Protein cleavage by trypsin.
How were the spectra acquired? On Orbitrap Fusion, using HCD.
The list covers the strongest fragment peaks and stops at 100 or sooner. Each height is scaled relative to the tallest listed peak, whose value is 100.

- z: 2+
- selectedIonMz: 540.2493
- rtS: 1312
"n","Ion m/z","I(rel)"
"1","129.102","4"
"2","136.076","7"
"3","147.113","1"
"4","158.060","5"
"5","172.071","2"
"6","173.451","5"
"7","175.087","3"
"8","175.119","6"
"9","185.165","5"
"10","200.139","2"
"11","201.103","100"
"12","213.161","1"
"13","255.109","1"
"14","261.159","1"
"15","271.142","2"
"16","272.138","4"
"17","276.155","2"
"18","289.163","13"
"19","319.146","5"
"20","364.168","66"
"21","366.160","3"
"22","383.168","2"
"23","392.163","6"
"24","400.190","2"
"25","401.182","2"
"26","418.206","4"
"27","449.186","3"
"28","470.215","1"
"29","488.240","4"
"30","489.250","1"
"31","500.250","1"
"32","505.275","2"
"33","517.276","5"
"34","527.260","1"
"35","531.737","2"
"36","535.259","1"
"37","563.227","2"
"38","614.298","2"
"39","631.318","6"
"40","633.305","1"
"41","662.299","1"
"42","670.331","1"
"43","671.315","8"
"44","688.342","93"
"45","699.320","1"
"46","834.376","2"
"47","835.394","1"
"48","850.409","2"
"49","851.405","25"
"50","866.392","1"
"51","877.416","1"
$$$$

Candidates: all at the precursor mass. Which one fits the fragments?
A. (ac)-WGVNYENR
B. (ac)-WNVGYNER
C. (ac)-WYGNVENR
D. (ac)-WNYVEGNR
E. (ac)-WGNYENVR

C, peptide (ac)-WYGNVENR.

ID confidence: probable, 90%
Fragment ions: a1 at 201.103, y6 at 688.342, a2 at 364.168, y7 at 851.405, y2 at 289.163, y6-NH3 at 671.315, imm(Y) at 136.076, y5 at 631.318, y1 at 175.119, b2 at 392.163, y4 at 517.276, y2-NH3 at 272.138, y3 at 418.206, b3 at 449.186, y3-NH3 at 401.182, b4 at 563.227, y7-NH3 at 834.376, internal-GNV at 271.142, internal-GN at 172.071, y5-NH3 at 614.298, precursor-NH3^2 at 531.737, y4-NH3 at 500.250, b5 at 662.299, y6-H2O at 670.331